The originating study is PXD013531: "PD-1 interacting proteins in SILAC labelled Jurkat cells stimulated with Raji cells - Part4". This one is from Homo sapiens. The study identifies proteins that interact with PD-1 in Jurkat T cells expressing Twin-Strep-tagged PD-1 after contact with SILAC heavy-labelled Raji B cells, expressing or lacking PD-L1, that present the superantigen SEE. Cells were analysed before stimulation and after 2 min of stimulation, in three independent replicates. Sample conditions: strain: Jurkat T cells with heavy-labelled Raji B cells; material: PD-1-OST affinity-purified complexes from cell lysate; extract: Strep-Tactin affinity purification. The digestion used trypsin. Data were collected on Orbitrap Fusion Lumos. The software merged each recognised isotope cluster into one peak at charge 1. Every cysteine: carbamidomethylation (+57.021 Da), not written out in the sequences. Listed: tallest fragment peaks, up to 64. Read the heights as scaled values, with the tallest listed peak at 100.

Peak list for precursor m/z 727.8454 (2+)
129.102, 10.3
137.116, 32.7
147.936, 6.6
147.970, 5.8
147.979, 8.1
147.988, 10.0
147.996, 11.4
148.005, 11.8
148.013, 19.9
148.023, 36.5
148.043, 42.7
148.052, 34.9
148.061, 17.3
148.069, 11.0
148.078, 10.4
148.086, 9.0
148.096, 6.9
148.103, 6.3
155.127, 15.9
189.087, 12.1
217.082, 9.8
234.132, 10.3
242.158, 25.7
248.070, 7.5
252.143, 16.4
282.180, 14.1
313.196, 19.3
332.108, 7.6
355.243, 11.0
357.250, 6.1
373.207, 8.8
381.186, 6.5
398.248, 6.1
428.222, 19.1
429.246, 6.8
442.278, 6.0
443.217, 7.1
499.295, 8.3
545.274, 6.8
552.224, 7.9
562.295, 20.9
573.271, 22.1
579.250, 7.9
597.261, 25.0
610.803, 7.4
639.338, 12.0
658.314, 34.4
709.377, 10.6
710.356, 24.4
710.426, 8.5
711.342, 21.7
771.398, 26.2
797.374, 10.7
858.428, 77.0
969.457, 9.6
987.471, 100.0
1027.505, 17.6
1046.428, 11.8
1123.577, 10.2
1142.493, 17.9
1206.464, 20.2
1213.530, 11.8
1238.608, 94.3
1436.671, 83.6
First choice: SEDK[+8.0142]ESLTEDASK[+8.0142]
Match probability: 99%
Also possible: none found
Modified residues: a heavy SILAC label on K4 and a heavy SILAC label on K13
Theoretical neutral mass: 1453.6755 Da
Intensity explained: 51%
From protein: Fanconi anemia group D2 protein (FANCD2, Q9BXW9)
Protein positions: 10-22
Protein's organism: Homo sapiens
Measured neutral mass: 1453.676 Da
Marked peaks: 137.116 -> y1-H2O, 155.127 -> y1, 189.087 -> a2, 217.082 -> b2, 242.158 -> y2, 252.143 -> int. DK[+8.0142], 313.196 -> y3, 332.108 -> b3, 381.186 -> int. EDK[+8.0142], 428.222 -> y4, 562.295 -> y10++, 579.250 -> b5-H2O, 597.261 -> b5, 610.803 -> y11-H2O++, 658.314 -> y6, 771.398 -> y7, 797.374 -> b7, 858.428 -> y8, 969.457 -> y9-H2O, 987.471 -> y9, 1123.577 -> y10, 1142.493 -> b10, 1213.530 -> b11, 1238.608 -> y11